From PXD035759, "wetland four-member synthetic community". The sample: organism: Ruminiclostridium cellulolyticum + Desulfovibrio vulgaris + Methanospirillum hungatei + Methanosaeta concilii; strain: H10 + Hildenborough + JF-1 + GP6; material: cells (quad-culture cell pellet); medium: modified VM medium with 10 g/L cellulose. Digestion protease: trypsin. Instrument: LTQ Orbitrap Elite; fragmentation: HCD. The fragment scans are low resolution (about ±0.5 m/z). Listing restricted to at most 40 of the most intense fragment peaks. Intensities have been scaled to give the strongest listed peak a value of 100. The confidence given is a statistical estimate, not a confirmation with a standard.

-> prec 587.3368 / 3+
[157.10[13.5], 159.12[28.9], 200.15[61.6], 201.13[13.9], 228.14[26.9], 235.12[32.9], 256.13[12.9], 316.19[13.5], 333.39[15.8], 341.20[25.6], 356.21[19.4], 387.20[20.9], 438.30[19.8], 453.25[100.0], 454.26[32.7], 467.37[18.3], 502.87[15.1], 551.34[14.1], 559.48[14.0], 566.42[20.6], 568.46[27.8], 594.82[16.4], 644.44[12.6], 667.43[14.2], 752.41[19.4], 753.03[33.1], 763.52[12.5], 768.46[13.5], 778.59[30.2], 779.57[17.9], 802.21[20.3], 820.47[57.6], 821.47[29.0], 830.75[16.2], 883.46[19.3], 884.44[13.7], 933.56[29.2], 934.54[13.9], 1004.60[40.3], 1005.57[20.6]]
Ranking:
1. NLIKVPLVDTTIPHEA [confident, 99%]
Theoretical neutral mass: 1758.9880 Da
Intensity explained: 48%
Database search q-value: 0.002
Protein: Small ribosomal subunit protein uS5 (rpsE, B8I7Z6)
Position in protein: 71-86
Fragment annotation: 200.15 is a(2), 228.14 is b(2), 235.12 is b(4) 2+, 333.39 is b(6) 2+, 341.20 is b(3), 356.21 is y(3), 453.25 is y(4), 454.26 is y(4) 13C, 566.42 is y(5), 568.46 is b(5), 667.43 is y(6), 768.46 is y(7), 778.59 is b(7), 779.57 is b(7) 13C, 883.46 is y(8), 884.44 is y(8) 13C